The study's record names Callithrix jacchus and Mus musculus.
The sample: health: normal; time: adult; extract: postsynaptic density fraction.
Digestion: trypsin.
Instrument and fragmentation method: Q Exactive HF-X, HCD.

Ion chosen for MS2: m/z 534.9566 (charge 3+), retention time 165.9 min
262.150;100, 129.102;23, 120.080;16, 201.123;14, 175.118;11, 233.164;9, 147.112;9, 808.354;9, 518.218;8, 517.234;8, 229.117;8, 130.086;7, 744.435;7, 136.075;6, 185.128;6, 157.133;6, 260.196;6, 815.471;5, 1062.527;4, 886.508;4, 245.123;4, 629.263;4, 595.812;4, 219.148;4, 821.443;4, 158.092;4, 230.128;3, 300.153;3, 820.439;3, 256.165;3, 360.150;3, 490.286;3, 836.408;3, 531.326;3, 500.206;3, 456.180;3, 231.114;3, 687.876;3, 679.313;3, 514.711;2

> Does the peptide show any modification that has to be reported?
No.

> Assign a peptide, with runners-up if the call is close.
VEALKENDTLTEIK
How sure: 99%

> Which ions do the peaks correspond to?
y_1-H2O	129.102
a_2	201.123
y_1	147.112
b_2	229.117
y_1-NH3	130.086
y_2	260.196
y_9	1062.527
y_10^2	595.812
b_3	300.153
y_4	490.286
y_12^2	687.876

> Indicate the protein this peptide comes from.
Tropomodulin 3 (TMOD2, U3CC20, Callithrix jacchus), residues 275 to 288 (not unique: other genes encoding it, 1).

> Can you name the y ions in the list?
y1, y2, y4, y9, y10 and y12.